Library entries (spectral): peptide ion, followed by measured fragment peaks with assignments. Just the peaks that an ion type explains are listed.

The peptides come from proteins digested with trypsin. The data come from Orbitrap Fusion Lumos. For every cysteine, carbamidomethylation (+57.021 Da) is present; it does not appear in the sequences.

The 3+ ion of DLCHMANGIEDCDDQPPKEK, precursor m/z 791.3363
-----
    moz:101.071, h:10, id:imm Q
    moz:101.107, h:4, id:imm K
    moz:102.055, h:7, id:imm E
    moz:110.070, h:22, id:imm H
    moz:129.102, h:45, id:y1-H2O
    moz:130.086, h:12, id:y1-NH3
    moz:133.042, h:14, id:imm C(cam)
    moz:147.112, h:14, id:y1
    moz:201.122, h:19, id:a2
    moz:258.145, h:7, id:y2-H2O
    moz:276.157, h:12, id:y2
    moz:323.208, h:21, id:internal PPK
    moz:391.091, h:9, id:internal DCD
    moz:429.134, h:6, id:internal CHM
    moz:450.177, h:8, id:b8 2+
    moz:452.247, h:16, id:internal PPKE
    moz:498.213, h:9, id:b9-NH3 2+
    moz:501.303, h:23, id:y4
    moz:526.206, h:15, id:b4
    moz:598.355, h:100, id:y5
    moz:657.248, h:17, id:b5
    moz:708.403, h:7, id:y6-H2O
    moz:709.389, h:18, id:y6-NH3
    moz:726.416, h:8, id:y6
    moz:728.287, h:14, id:b6
    moz:841.450, h:8, id:y7
    moz:842.325, h:6, id:b7
    moz:899.352, h:52, id:b8
    moz:1012.427, h:14, id:b9
    moz:1231.520, h:12, id:y10
-----
P(correct): 99%

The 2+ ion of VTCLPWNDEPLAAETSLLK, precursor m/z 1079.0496
-----
    moz:129.102, h:5, id:y1-H2O
    moz:130.086, h:4, id:y1-NH3
    moz:133.043, h:35, id:imm C(cam)
    moz:147.113, h:11, id:y1
    moz:159.091, h:7, id:imm W
    moz:173.128, h:4, id:a2
    moz:183.112, h:8, id:b2-H2O
    moz:183.147, h:4, id:internal LP-CO
    moz:201.122, h:12, id:b2
    moz:211.144, h:4, id:internal LP
    moz:246.126, h:19, id:internal CL-CO
    moz:260.197, h:8, id:y2
    moz:262.085, h:6, id:internal TC
    moz:274.122, h:8, id:internal CL
    moz:282.179, h:5, id:internal PLA
    moz:343.143, h:100, id:b3-H2O
    moz:353.218, h:3, id:internal PLAA
    moz:359.122, h:4, id:internal NDE
    moz:361.154, h:35, id:b3
    moz:375.169, h:6, id:internal TCL
    moz:398.179, h:16, id:internal PWN
    moz:460.313, h:11, id:y4
    moz:482.259, h:7, id:internal PLAAE
    moz:513.207, h:29, id:internal PWND
    moz:561.358, h:17, id:y5
    moz:583.305, h:4, id:internal PLAAET
    moz:642.247, h:22, id:internal PWNDE
    moz:672.391, h:3, id:y6-H2O
    moz:690.405, h:14, id:y6
    moz:761.440, h:20, id:y7
    moz:832.484, h:13, id:y8
    moz:945.557, h:3, id:y9
    moz:1042.611, h:83, id:y10
    moz:1153.631, h:4, id:y11-H2O
    moz:1171.657, h:9, id:y11
    moz:1286.679, h:20, id:y12
    moz:1400.720, h:26, id:y13
    moz:1683.860, h:65, id:y15
-----
P(correct): 99%

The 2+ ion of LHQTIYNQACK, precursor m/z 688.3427
-----
    moz:101.070, h:4, id:imm Q
    moz:110.071, h:20, id:imm H
    moz:129.102, h:7, id:y1-H2O
    moz:130.086, h:3, id:y1-NH3
    moz:133.043, h:3, id:imm C(cam)
    moz:136.075, h:5, id:imm Y
    moz:147.112, h:10, id:y1
    moz:212.103, h:3, id:internal QT-H2O
    moz:215.138, h:2, id:internal TI
    moz:223.155, h:24, id:a2
    moz:230.113, h:4, id:internal QT
    moz:232.075, h:2, id:internal AC
    moz:233.139, h:3, id:b2-H2O
    moz:243.108, h:4, id:internal NQ
    moz:251.150, h:100, id:b2
    moz:266.124, h:13, id:internal HQ
    moz:278.113, h:3, id:internal YN
    moz:289.132, h:4, id:y2-H2O
    moz:307.142, h:24, id:y2
    moz:360.131, h:2, id:internal QAC
    moz:361.197, h:3, id:b3-H2O
    moz:362.182, h:2, id:b3-NH3
    moz:367.174, h:3, id:internal HQT
    moz:378.178, h:10, id:y3
    moz:379.209, h:25, id:b3
    moz:406.171, h:6, id:internal YNQ
    moz:435.730, h:2, id:b7 2+
    moz:462.244, h:6, id:b4-H2O
    moz:477.210, h:3, id:internal YNQA
    moz:480.256, h:6, id:b4
    moz:488.229, h:4, id:y4-H2O
    moz:489.217, h:6, id:y4-NH3
    moz:506.237, h:10, id:y4
    moz:554.262, h:3, id:y9-H2O 2+
    moz:575.328, h:4, id:b5-H2O
    moz:576.317, h:2, id:b5-NH3
    moz:593.339, h:6, id:b5
    moz:603.261, h:3, id:y5-NH3
    moz:620.284, h:18, id:y5
    moz:679.829, h:3, id:prec-NH3 2+
    moz:756.394, h:3, id:b6
    moz:766.321, h:4, id:y6-NH3
    moz:783.342, h:31, id:y6
    moz:870.442, h:3, id:b7
    moz:896.428, h:13, id:y7
    moz:980.449, h:3, id:y8-NH3
    moz:997.475, h:38, id:y8
    moz:1069.545, h:2, id:b9
    moz:1107.530, h:6, id:y9-H2O
    moz:1108.507, h:30, id:y9-NH3
    moz:1125.531, h:32, id:y9
    moz:1244.580, h:7, id:y10-H2O
    moz:1262.589, h:31, id:y10
-----
P(correct): 99%

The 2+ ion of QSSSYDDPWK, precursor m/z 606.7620
-----
    moz:101.071, h:7, id:a1
    moz:129.102, h:5, id:y1-H2O
    moz:130.086, h:7, id:y1-NH3
    moz:136.075, h:15, id:imm Y
    moz:147.076, h:8, id:internal SS-CO
    moz:147.113, h:14, id:y1
    moz:157.060, h:3, id:internal SS-H2O
    moz:159.091, h:8, id:imm W
    moz:175.071, h:3, id:internal SS
    moz:188.103, h:8, id:a2
    moz:198.087, h:11, id:b2-H2O
    moz:199.071, h:7, id:b2-NH3
    moz:216.098, h:8, id:b2
    moz:223.107, h:7, id:internal SY-CO
    moz:251.101, h:3, id:internal SY
    moz:256.144, h:15, id:internal PW-CO
    moz:284.139, h:30, id:internal PW
    moz:285.117, h:2, id:b3-H2O
    moz:328.111, h:3, id:internal DDP
    moz:333.191, h:18, id:y2
    moz:366.127, h:2, id:internal SYD
    moz:372.151, h:2, id:b4-H2O
    moz:373.134, h:3, id:b4-NH3
    moz:394.122, h:4, id:internal YDD
    moz:399.168, h:2, id:internal DPW
    moz:412.182, h:1, id:y6 2+
    moz:412.233, h:3, id:y3-H2O
    moz:430.244, h:100, id:y3
    moz:453.163, h:1, id:internal SSYD
    moz:491.180, h:1, id:internal YDDP
    moz:535.213, h:3, id:b5-H2O
    moz:545.271, h:18, id:y4
    moz:643.270, h:1, id:y5-NH3
    moz:650.240, h:14, id:b6-H2O
    moz:660.297, h:34, id:y5
    moz:765.267, h:46, id:b7-H2O
    moz:823.360, h:33, id:y6
    moz:862.318, h:5, id:b8-H2O
    moz:892.380, h:3, id:y7-H2O
    moz:910.391, h:22, id:y7
    moz:979.414, h:2, id:y8-H2O
    moz:997.425, h:26, id:y8
    moz:1066.436, h:2, id:y9-H2O
    moz:1084.457, h:12, id:y9
-----
P(correct): 99%